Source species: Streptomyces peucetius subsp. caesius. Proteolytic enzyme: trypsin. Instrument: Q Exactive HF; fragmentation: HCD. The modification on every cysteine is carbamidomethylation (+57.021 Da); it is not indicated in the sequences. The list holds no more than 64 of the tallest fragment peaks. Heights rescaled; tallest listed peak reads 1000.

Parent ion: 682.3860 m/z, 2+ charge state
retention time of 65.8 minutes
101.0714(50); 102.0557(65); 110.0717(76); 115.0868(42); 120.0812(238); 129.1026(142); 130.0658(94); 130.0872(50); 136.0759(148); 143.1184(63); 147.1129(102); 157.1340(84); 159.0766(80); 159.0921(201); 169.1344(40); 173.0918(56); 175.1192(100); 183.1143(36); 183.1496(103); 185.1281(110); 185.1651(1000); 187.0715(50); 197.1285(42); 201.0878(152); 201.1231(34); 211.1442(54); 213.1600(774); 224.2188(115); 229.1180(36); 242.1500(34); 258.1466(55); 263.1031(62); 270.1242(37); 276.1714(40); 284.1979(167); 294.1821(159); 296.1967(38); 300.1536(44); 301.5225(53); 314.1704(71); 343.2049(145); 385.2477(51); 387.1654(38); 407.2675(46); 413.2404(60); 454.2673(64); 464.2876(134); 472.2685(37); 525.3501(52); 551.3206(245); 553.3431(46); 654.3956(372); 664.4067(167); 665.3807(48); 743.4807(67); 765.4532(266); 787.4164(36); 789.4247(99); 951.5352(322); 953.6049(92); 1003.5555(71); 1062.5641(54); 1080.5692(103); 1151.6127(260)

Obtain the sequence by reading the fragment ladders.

The precursor has m/z 682.3860 and charge 2+, which gives a neutral mass of 1362.757 Da.

y ladder from the C-terminus, baseline water + proton = 19.018:
y1 147.1129: +128.0951 = K
y2 294.1821: +147.0692 = F
y3 407.2675: +113.0854 = L/I
y4 464.2876: +57.0201 = G
y5 551.3206: +87.0330 = S
y6 664.4067: +113.0861 = L/I
y7 765.4532: +101.0465 = T
y8 951.5352: +186.0820 = W
y9 1080.5692: +129.0340 = E
y10 1151.6127: +71.0435 = A
Going from the last y ion to the whole peptide (MH+): 212.15 = a gap that may be L/I + V (this step gives no order)

b ladder from the N-terminus, baseline proton = 1.007:
b2 213.1600: +212.1527 = a gap that may be L/I + V (this step gives no order)
b3 284.1979: +71.0379 = A
b4 413.2404: +129.0425 = E

Partial sequence: [212.1527 Da]AEWTLSGLFK. Read L as L or I.

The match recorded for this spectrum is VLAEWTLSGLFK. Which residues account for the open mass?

VL weighs 212.152, for the gap of 212.1527.
Whole peptide: calculated 1362.755 Da, measured 1362.757.

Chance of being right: 99%
Explained peaks: 147.1129 is y1, 294.1821 is y2, 407.2675 is y3, 464.2876 is y4, 551.3206 is y5, 664.4067 is y6, 765.4532 is y7, 951.5352 is y8, 1080.5692 is y9, 1151.6127 is y10, 213.1600 is b2, 284.1979 is b3, 413.2404 is b4, 129.1026 is y1-H2O, 130.0872 is y1-NH3, 276.1714 is y2-H2O, 1062.5641 is y9-H2O, 185.1651 is a2, 385.2477 is a4, 157.1340 is internal-LA-CO, 173.0918 is internal-AE-CO, 183.1143 is internal-LS-H2O, 185.1281 is internal-LA, 201.0878 is internal-AE, 201.1231 is internal-LS, 258.1466 is internal-LSG, 314.1704 is internal-LAE, 387.1654 is internal-AEW, 102.0557 is immonium E, 120.0812 is immonium F, 159.0921 is immonium W